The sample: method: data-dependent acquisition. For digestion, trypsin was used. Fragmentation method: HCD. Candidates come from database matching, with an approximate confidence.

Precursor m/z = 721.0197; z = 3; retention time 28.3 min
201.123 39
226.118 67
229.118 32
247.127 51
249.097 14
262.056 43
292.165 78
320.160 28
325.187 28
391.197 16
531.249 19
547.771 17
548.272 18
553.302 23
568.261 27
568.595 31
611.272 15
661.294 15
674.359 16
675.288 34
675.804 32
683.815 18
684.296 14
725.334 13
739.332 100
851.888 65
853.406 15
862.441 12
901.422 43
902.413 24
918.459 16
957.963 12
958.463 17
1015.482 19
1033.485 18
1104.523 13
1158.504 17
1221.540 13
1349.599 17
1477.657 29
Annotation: 247.127 -> y2 +DI, 320.160 -> b2 +[Carbamidomethyl]-VY, 391.197 -> b3 +A, 1221.540 -> b11, 611.272 -> b11²⁺, 1349.599 -> b12 +Q, 1477.657 -> b13 +Q, 739.332 -> b13²⁺, 851.888 -> b15²⁺ +PQ, 901.422 -> b16²⁺ +V, 957.963 -> b17²⁺ +L, 1015.482 -> b18²⁺ +D, 229.118 -> y2-H2O, 292.165 -> a2, 226.118 -> int QP, 325.187 -> int PQV, 553.302 -> int PQVLD, 958.463 -> b17²⁺ M+1
Peptide matches:
1) [Carbamidomethyl]-VYAGNEHNHAAQQPQVLDI [65%]
2) none of these [35%]
Precursor neutral mass: 2160.037 Da